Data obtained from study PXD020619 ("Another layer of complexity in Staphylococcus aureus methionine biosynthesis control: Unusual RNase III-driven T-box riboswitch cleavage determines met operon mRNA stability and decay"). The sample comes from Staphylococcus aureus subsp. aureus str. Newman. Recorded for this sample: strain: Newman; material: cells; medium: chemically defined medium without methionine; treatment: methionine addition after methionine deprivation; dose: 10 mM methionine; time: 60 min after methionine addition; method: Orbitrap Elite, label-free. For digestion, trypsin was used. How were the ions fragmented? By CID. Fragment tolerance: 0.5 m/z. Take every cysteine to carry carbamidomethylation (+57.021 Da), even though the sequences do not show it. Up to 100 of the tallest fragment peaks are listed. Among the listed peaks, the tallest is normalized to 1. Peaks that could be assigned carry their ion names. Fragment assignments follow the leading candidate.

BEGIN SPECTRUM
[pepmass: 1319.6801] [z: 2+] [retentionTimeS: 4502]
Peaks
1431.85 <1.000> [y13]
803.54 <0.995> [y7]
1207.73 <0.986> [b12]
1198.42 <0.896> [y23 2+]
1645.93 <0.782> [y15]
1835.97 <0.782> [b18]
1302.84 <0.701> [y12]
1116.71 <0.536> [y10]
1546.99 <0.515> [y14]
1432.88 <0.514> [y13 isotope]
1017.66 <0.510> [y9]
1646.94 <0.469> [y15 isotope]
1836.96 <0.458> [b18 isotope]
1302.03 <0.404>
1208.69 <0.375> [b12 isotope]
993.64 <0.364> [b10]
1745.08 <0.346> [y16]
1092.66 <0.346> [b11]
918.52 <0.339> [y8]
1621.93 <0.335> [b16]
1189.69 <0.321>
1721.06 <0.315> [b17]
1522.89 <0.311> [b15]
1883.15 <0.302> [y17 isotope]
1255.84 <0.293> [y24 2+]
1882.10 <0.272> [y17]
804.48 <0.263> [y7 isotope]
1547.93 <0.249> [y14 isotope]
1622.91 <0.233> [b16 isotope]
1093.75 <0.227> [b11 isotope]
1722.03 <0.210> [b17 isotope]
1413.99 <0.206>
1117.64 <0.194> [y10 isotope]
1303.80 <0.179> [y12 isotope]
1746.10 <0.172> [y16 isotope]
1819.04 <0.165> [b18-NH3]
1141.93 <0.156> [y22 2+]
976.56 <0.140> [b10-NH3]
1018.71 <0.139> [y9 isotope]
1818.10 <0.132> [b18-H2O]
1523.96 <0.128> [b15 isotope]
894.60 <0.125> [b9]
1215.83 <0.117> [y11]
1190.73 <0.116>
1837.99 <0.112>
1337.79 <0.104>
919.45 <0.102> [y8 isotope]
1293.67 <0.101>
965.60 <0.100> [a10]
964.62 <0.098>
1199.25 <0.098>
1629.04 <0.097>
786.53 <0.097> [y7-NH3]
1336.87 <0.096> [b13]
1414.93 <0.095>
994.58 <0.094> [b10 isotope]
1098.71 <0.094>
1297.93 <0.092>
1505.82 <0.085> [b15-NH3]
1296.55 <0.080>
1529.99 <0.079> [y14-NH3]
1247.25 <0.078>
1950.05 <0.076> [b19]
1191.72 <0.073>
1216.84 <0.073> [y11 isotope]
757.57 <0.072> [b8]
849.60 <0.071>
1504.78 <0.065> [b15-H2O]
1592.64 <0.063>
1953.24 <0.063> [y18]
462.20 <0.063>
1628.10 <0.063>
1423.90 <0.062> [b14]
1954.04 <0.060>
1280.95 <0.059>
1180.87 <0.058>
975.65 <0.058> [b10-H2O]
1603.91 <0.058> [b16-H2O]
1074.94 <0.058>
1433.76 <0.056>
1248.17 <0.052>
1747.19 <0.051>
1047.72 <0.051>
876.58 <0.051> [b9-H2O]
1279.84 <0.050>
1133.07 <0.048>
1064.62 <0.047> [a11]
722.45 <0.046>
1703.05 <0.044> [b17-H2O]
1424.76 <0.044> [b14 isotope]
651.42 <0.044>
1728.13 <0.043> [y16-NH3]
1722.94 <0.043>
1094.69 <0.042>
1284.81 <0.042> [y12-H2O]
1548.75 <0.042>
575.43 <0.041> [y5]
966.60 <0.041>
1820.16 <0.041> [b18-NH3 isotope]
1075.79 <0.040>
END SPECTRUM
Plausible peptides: {"KDLSNAGAHVVDESVVVDNNIVTSR": "99%"}
Formula: C110H184N34O41
Theoretical neutral mass: 2637.3358 Da
Bonds covered: 17 of 24
Source protein: Uncharacterized protein SAV1875 (SAV1875, P0A0K0)
Position in protein: 130-154
Neutral mass: 2637.346 Da